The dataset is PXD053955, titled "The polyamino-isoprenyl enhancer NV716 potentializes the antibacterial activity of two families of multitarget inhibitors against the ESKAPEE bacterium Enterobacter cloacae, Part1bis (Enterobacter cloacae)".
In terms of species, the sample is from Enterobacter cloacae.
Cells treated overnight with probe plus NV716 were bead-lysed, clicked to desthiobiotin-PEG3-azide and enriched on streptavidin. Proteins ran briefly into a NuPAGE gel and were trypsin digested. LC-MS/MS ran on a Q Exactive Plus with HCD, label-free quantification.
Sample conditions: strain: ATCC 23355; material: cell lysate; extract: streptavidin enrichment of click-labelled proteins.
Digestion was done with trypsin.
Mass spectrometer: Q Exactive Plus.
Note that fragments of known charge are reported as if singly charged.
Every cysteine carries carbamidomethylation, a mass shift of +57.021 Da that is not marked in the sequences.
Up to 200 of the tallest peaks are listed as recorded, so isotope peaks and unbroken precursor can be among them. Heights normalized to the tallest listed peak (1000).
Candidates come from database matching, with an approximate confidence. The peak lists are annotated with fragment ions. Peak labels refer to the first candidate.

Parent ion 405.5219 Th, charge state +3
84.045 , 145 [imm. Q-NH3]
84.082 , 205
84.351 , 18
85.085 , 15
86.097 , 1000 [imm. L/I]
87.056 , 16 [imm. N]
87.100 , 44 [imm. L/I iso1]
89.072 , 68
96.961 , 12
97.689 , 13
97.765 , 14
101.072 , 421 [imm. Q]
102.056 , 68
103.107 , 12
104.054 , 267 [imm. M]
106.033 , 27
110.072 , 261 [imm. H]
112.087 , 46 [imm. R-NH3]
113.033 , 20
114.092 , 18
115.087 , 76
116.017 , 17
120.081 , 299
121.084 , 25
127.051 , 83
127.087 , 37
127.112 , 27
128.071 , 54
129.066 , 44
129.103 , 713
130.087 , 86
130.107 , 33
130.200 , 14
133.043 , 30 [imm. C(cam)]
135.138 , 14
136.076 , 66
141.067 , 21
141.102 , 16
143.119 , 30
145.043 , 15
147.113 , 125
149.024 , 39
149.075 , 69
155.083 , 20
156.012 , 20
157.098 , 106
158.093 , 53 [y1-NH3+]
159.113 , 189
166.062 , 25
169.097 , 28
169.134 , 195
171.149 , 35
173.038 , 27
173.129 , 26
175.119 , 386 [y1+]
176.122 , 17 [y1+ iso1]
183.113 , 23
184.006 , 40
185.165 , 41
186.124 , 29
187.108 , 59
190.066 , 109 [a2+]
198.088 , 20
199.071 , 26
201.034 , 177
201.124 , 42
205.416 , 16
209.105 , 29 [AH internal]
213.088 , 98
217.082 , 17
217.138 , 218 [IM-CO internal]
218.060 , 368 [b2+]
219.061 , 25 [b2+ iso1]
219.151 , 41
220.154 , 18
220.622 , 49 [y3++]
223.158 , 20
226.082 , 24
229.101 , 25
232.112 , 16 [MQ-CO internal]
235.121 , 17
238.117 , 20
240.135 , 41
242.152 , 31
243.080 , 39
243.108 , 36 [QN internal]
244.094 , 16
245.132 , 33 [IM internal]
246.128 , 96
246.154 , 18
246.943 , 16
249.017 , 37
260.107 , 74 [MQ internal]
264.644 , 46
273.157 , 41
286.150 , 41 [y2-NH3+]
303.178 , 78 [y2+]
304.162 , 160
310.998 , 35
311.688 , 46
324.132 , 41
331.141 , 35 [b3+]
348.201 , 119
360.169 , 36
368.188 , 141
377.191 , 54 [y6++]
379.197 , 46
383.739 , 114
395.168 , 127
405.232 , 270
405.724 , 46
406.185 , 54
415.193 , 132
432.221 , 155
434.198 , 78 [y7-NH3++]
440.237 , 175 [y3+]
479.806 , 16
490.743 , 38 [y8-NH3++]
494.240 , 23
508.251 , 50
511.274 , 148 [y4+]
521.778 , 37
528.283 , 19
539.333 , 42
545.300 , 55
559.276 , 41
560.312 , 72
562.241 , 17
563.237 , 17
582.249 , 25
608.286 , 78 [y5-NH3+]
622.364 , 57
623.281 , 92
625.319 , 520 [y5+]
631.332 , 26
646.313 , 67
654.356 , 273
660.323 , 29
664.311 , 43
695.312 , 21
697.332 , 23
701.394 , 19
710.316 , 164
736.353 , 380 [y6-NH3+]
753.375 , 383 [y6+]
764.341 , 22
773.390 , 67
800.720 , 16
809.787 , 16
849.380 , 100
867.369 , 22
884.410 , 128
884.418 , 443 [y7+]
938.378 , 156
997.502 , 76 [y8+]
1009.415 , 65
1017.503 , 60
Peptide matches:
1) GCIMQNAHQR - firm, 99%
Calculated mass: 1213.5444 Da | Share of listed intensity explained: 45% | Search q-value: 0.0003 | Measured neutral mass: 1213.544 Da | Stretches of unproven order: G1-C2